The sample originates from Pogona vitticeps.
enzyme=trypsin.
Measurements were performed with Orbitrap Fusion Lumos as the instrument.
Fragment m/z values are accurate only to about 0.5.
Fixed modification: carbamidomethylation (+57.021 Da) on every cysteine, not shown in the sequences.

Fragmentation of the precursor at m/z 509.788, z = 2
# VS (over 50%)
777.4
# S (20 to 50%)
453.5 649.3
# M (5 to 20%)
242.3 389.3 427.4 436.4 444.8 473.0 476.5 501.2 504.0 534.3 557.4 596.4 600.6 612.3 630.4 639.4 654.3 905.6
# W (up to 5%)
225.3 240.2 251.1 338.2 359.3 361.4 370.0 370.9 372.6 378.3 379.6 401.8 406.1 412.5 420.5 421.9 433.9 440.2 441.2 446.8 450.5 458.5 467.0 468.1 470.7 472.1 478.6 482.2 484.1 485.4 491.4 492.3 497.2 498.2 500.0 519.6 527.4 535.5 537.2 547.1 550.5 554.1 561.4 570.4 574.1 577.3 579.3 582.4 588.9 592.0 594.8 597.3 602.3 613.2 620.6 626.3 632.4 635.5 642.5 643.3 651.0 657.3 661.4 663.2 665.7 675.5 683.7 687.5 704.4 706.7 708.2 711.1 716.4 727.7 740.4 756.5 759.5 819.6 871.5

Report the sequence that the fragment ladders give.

The precursor appears at m/z 509.788 with charge 2+; its neutral mass is 1017.561 Da.

Start at 19.018 (water plus a proton) and follow the y series from the C-terminus:
y 378.3: +359.3 = an open gap
y 534.3: +156.0 = R
y 649.3: +115.0 = D
y 777.4: +128.1 = K/Q
y 905.6: +128.2 = K/Q
Going from the last y ion to the whole peptide (MH+): 113.0 = L/I

Starting from a proton (1.007), the b series reads from the N-terminus:
b2 242.3: +241.3 = a gap that fits K/Q + L/I (order open)
b4 485.4: +243.1 = a gap that fits D + K/Q, or E + N, or G + W, or R + S (order open)

That gives L(K/Q)(K/Q)DR[359.3 Da]; these steps do not settle the rest. Each L may be isoleucine.

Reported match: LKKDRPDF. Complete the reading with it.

359.3: PDF, 359.148 by calculation
The peptide's calculated mass is 1017.561 Da.

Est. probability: 0.98
Annotated peaks: [(378.3, "y3+"), (534.3, "y4+"), (649.3, "y5+"), (777.4, "y6+"), (905.6, "y7+"), (453.5, "y7++"), (242.3, "b2+"), (485.4, "b4+"), (427.4, "b7++"), (225.3, "b2-NH3+"), (535.5, "y4+ isotope")]